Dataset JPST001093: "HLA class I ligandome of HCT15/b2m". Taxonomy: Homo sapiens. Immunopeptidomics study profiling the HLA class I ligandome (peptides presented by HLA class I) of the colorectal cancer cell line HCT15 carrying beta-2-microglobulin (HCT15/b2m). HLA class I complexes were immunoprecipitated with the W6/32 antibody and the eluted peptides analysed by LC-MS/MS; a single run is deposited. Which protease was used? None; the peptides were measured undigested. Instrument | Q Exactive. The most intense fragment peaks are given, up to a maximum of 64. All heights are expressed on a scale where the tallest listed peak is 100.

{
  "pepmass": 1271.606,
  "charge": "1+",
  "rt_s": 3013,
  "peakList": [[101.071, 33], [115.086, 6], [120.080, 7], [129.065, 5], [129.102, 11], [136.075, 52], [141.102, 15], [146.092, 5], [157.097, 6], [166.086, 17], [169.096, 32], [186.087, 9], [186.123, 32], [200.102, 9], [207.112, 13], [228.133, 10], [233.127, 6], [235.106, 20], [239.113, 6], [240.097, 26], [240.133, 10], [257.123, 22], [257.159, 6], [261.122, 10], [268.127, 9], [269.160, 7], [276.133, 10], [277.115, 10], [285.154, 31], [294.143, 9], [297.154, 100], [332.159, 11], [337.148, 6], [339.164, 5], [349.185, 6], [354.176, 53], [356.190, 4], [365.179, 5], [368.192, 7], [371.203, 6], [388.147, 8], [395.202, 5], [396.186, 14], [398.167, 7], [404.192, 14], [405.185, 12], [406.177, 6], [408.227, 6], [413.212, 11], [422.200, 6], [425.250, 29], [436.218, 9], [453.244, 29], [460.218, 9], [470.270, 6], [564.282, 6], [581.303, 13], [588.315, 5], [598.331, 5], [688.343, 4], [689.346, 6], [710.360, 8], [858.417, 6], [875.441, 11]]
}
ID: AYYPAQGVQQF
Confidence: 0.90
Theoretical neutral mass: 1270.5982 Da | Share of listed intensity explained: 21% | Backbone bonds with an ion: 5 of 10 | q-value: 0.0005 | Protein: Eukaryotic translation initiation factor 4 gamma 1 (EIF4G1, Q04637) | Residues: 144-154 | Precursor neutral mass: 1270.599 Da
What each peak is:
mz,ion
166.086,y_1 +F
294.143,y_2 +Q
422.200,y_3 +Q
235.106,b_2 +AY
398.167,b_3 +Y
276.133,y_2-H2O
404.192,y_3-H2O
207.112,a_2
101.071,Imm-Q
120.080,Imm-F
136.075,Imm-Y